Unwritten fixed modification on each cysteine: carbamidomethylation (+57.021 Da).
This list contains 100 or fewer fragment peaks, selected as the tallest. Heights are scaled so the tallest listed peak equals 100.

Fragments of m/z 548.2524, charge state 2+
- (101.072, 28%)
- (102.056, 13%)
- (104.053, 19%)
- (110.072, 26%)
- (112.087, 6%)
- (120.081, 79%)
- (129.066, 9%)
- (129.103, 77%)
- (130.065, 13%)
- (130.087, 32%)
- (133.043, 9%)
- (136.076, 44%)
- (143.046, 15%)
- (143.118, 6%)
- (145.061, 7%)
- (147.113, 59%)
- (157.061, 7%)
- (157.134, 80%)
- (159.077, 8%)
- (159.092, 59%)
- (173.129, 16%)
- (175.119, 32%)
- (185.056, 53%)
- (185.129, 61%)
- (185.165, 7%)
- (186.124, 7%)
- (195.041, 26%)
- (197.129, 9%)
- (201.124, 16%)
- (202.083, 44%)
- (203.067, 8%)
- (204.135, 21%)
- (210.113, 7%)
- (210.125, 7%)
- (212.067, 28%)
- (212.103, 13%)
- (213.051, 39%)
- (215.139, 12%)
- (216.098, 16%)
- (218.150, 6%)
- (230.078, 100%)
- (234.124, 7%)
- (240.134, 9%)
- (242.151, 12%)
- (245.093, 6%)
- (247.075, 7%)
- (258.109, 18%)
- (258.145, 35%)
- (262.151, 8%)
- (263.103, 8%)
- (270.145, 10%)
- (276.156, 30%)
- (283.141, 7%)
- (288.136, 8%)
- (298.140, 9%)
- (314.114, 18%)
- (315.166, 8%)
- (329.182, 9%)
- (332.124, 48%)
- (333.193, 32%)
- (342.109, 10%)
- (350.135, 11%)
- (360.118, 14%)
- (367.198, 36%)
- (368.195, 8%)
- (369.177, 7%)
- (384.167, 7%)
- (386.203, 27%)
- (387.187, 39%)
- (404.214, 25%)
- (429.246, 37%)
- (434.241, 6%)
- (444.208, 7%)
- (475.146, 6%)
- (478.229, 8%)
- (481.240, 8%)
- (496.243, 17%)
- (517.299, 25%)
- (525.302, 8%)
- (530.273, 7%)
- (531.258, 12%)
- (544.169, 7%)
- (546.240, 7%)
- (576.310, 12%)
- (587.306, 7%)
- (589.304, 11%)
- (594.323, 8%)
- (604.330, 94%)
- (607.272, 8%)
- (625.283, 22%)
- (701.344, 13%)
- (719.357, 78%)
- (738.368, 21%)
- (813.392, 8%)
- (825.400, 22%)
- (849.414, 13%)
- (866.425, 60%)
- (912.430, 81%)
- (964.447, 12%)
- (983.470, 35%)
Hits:
  DNFDSLQEK (confidence 99%)
Modifications: none
Formula: C46H70N12O19
Precursor error: +2.0 ppm
Intensity explained: 46%
Bonds covered: 7 of 8
Ions assigned: y1 = 147.113 | y2 = 276.156 | y3 = 404.214 | y4 = 517.299 | y5 = 604.330 | y6 = 719.357 | y7 = 866.425 | b2 = 230.078 | y1-H2O = 129.103 | y1-NH3 = 130.087 | y2-H2O = 258.145 | y3-H2O = 386.203 | y3-NH3 = 387.187 | y5-NH3 = 587.306 | y6-H2O = 701.344 | b2-H2O = 212.067 | b2-NH3 = 213.051 | b3-NH3 = 360.118 | b4-NH3 = 475.146 | a2 = 202.083 | int. SLQ = 329.182 | int. FDS-H2O = 332.124 | int. FDS = 350.135 | int. DSLQ = 444.208 | Q immonium = 101.072 | E immonium = 102.056 | F immonium = 120.081
Looks chimeric with: LASSLEEYGK/2 at m/z 548.78, with b2 = 185.129 | y2 = 204.135 | y3 = 367.198 | y4 = 496.243 | y5 = 625.283 | y6 = 738.368 | y7 = 825.400 | y8 = 912.430 | y9 = 983.470

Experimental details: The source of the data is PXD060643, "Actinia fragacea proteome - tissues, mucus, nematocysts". The biological source of the sample is Actinia fragacea. Conditions of this sample: extract: SDT buffer protein extract, trypsin digest. The digest was prepared with trypsin. Instrument = Q Exactive HF; fragmentation = HCD.